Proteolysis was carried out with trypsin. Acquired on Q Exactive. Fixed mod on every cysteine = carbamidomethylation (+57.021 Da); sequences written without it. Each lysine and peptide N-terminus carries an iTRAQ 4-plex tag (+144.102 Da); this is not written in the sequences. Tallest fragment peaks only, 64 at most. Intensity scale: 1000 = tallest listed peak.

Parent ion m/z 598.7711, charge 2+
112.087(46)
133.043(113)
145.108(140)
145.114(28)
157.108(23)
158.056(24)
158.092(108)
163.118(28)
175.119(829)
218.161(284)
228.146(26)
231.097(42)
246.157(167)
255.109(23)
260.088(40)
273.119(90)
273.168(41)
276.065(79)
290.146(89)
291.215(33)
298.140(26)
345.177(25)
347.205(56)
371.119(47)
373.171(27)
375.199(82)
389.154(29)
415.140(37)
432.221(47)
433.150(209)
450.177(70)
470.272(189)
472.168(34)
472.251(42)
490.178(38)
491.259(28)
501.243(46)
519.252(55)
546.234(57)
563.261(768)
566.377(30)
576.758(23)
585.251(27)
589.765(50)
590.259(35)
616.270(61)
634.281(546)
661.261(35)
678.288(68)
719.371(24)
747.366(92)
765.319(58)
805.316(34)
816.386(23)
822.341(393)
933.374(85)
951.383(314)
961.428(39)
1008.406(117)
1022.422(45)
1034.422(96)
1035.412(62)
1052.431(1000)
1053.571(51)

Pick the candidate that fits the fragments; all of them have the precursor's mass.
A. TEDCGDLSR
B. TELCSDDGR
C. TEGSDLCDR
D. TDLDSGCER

C, that is, TEGSDLCDR.

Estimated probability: 99%
Fragment matches: y1 +R at 175.119; y2 +D at 290.146; y3 +C at 450.177; y4 +L at 563.261; y5 +D at 678.288; y6 +S at 765.319; y7 +G at 822.341; y8 +E at 951.383; b1 +T at 246.157; b2 +E at 375.199; b3 +G at 432.221; b4 +S at 519.252; b5 +D at 634.281; b6 +L at 747.366; b8 +CD at 1022.422; y1-H2O at 157.108; y1-NH3 at 158.092; y2-NH3 at 273.119; y3-NH3 at 433.150; y4-NH3 at 546.234; y5-NH3 at 661.261; y7-NH3 at 805.316; y8-H2O at 933.374; b4-H2O at 501.243; b5-H2O at 616.270; a1 at 218.161; a2 at 347.205; a4 at 491.259; a6 at 719.371; precursor-H2O++ at 589.765; precursor-NH3++ at 590.259; int. GSD at 260.088; int. CD at 276.065; int. GSDL at 373.171; imm. R-NH3 at 112.087; imm. C(cam) at 133.043; cleaved tag at 145.108